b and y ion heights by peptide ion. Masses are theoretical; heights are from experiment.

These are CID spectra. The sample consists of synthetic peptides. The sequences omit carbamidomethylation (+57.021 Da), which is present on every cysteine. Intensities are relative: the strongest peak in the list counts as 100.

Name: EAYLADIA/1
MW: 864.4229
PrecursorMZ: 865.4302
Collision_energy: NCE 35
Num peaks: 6
477.234 2 b4
502.287 2 y5
548.271 4 b5
663.298 15 b6
665.350 3 y6
776.383 100 b7

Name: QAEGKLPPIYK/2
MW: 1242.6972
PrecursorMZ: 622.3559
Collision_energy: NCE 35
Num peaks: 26
200.103 6 b2
309.186 2 y5^2
310.176 36 y2
314.177 1 b6^2
329.146 22 b3
386.167 7 b4
411.229 2 b8^2
423.260 3 y3
458.287 33 y8^2
467.771 5 b9^2
514.262 39 b5
520.313 23 y4
522.808 27 y9^2
549.303 30 b10^2
558.327 30 y10^2
617.366 61 y5
627.346 3 b6
724.399 5 b7
730.450 100 y6
821.452 2 b8
858.545 8 y7
915.566 58 y8
934.536 19 b9
1044.609 32 y9
1097.599 15 b10
1115.646 6 y10

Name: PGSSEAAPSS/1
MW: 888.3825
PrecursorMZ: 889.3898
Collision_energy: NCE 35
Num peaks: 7
290.135 2 y3
329.146 2 b4
458.188 17 b5
529.225 13 b6
600.262 100 b7
697.315 7 b8
784.347 12 b9

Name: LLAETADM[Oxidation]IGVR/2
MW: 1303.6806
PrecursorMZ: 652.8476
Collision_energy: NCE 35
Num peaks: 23
227.175 23 b2
274.187 8 y2
298.213 9 b3
331.209 33 y3
427.255 11 b4
439.724 5 y8^2
444.293 15 y4
504.245 3 y9^2
528.303 11 b5
539.763 100 y10^2
591.328 10 y5
596.306 7 y11^2
599.340 28 b6
706.355 68 y6
714.367 6 b7
777.392 36 y7
861.402 10 b8
878.440 49 y8
974.486 28 b9
1007.483 27 y9
1031.508 7 b10
1078.520 67 y10
1130.576 17 b11

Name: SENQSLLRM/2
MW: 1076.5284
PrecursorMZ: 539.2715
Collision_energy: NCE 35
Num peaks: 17
217.082 15 b2
306.159 52 y2
331.125 3 b3
374.213 2 y6^2
419.243 35 y3
431.234 30 y7^2
459.183 12 b4
464.746 100 b8^2
495.755 2 y8^2
532.328 16 y4
546.215 3 b5
619.360 42 y5
659.299 9 b6
747.418 12 y6
772.384 14 b7
861.461 33 y7
928.485 15 b8

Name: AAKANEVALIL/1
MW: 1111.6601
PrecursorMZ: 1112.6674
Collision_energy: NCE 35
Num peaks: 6
585.299 3 b6
684.367 7 b7
755.405 8 b8
868.489 33 b9
970.593 2 y9
981.573 100 b10

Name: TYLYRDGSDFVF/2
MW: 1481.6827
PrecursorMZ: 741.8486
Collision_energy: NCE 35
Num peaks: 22
265.118 7 b2
378.202 3 b3
412.223 2 y3
527.250 3 y4
536.241 9 b9^2
541.266 3 b4
553.251 2 y9^2
609.775 53 b10^2
614.282 2 y5
659.309 100 b11^2
671.304 2 y6
691.325 1 y11^2
697.367 11 b5
786.330 3 y7
812.394 3 b6
869.415 3 b7
942.432 6 y8
956.447 5 b8
1071.474 10 b9
1105.495 9 y9
1218.579 38 y10
1317.611 9 b11

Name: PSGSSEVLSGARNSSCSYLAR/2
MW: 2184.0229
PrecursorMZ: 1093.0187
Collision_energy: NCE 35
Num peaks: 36
329.146 4 b4
359.240 7 y3
522.303 15 y4
545.220 19 b6
609.336 7 y5
621.807 7 b13^2
642.809 11 y11^2
644.289 30 b7
665.323 4 b14^2
714.836 11 y13^2
757.373 11 b8
769.366 22 y6
771.378 7 y14^2
820.912 70 y15^2
832.371 7 b17^2
844.405 4 b9
856.398 33 y7
885.434 15 y16^2
913.902 15 b18^2
928.950 26 y17^2
943.430 26 y8
972.463 33 b11
1000.976 33 y19^2
1005.963 15 b20^2
1044.492 22 y20^2
1057.473 100 y9
1128.564 30 b12
1242.607 15 b13
1284.611 4 y11
1329.639 7 b14
1341.633 19 y12
1416.671 11 b15
1640.817 7 y15
1663.734 7 b17
1826.797 15 b18
1939.881 7 b19

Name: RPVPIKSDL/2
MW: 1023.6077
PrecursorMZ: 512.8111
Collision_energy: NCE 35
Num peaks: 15
247.129 4 y2
254.161 7 b2
334.161 7 y3
346.234 2 b6^2
353.230 29 b3
389.750 23 b7^2
447.264 100 b8^2
450.282 1 b4
462.256 15 y4
563.366 41 b5
672.393 18 y6
691.461 62 b6
771.461 3 y7
778.493 7 b7
868.514 7 y8

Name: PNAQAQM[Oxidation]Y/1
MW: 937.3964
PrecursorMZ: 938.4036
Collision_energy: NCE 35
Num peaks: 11
283.140 7 b3
329.117 11 y2
411.199 51 b4
457.175 13 y3
482.236 52 b5
528.212 19 y4
610.294 100 b6
656.271 14 y5
727.308 31 y6
757.330 60 b7
841.351 8 y7

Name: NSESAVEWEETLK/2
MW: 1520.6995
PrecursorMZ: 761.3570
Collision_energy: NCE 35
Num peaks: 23
260.197 1 y2
331.125 5 b3
361.245 4 y3
418.157 4 b4
489.194 10 b5
490.287 9 y4
552.782 4 y9^2
588.262 14 b6
619.330 16 y5
660.820 21 y11^2
704.336 11 y12^2
717.305 8 b7
805.409 40 y6
903.384 4 b8
934.452 94 y7
1032.427 5 b9
1033.520 100 y8
1104.557 29 y9
1161.469 3 b10
1191.589 37 y10
1262.517 2 b11
1320.632 10 y11
1375.601 3 b12

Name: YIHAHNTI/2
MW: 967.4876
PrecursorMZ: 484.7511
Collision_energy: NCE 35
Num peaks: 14
233.150 5 y2
242.629 7 y4^2
277.155 8 b2
347.193 39 y3
368.680 6 b6^2
403.219 5 y7^2
414.214 19 b3
419.204 100 b7^2
555.289 12 y5
622.310 9 b5
692.347 40 y6
736.353 10 b6
805.432 2 y7
837.400 5 b7

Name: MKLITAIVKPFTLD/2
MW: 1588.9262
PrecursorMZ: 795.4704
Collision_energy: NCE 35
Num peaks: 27
247.129 3 y2
260.143 3 b2
373.227 11 b3
486.311 14 b4
495.245 3 y4
499.825 5 b9^2
587.359 27 b5
592.298 27 y5
609.361 5 y11^2
621.886 5 b11^2
658.396 27 b6
665.903 8 y12^2
672.410 22 b12^2
720.393 76 y6
728.952 100 b13^2
729.950 16 y13^2
771.480 46 b7
819.461 24 y7
870.548 43 b8
932.545 24 y8
998.643 16 b9
1003.582 22 y9
1104.630 32 y10
1217.714 14 y11
1242.764 8 b11
1330.798 16 y12
1343.812 5 b12

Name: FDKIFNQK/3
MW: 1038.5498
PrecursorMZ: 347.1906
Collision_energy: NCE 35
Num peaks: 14
147.113 3 y1
263.103 3 b2
268.645 4 y4^2
275.171 1 y2
325.187 3 y5^2
326.179 100 b5^2
383.200 1 b6^2
389.214 26 y3
391.198 2 b3
446.748 61 y7^2
447.229 28 b7^2
504.282 3 b4
536.283 6 y4
649.367 3 y5